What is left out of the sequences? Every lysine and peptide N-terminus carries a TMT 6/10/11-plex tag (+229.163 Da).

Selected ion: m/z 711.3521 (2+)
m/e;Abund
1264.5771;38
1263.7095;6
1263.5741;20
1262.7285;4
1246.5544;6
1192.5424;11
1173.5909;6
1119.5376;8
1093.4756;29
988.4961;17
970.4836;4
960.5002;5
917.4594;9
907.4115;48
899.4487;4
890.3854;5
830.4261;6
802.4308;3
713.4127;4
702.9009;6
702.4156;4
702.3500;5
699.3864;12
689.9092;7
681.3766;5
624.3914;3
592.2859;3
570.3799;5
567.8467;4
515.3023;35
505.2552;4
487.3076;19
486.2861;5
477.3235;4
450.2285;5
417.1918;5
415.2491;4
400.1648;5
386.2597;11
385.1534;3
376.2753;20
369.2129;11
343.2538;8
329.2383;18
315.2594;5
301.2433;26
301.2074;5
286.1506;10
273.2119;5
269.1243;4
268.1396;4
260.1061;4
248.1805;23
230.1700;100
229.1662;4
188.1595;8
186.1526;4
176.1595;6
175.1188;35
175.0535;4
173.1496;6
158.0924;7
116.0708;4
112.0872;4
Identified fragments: 175.1188 = y1, 505.2552 = y4, 592.2859 = y5, 907.4115 = y8, 1093.4756 = y10, 329.2383 = b1, 386.2597 = b2, 515.3023 = b3, 699.3864 = b5, 830.4261 = b6, 917.4594 = b7, 988.4961 = b8, 1119.5376 = b9, 158.0924 = y1-NH3, 286.1506 = y2-NH3, 417.1918 = y3-NH3, 890.3854 = y8-NH3, 681.3766 = b5-H2O, 899.4487 = b7-H2O, 970.4836 = b8-H2O, 301.2433 = a1, 487.3076 = a3, 802.4308 = a6, 960.5002 = a8, 702.3500 = precursor-H2O(2+), 260.1061 = internal-MQ, 112.0872 = R-NH3 immonium, 230.1700 = whole tag
Interpretation: VGEPSMSAMQR - secure, 99%
Formula: C55[13C]4H101N16[15N]O19S2; Calculated mass: 1420.7006 Da; Mass error: -7.7 ppm; Explained intensity: 62%; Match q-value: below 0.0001; Order not shown by the fragments: P4-S5

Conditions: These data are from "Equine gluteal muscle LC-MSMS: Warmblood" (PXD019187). Sample source (organism): Equus caballus. Conditions of this sample: strain: Warmblood; material: gluteus medius muscle; mixed groups: myofibrillar myopathy and control horses in one TMT10 set; extract: RIPA buffer protein extract, tryptic peptides. Protease for the digest: trypsin. The spectra were recorded on Q Exactive HF.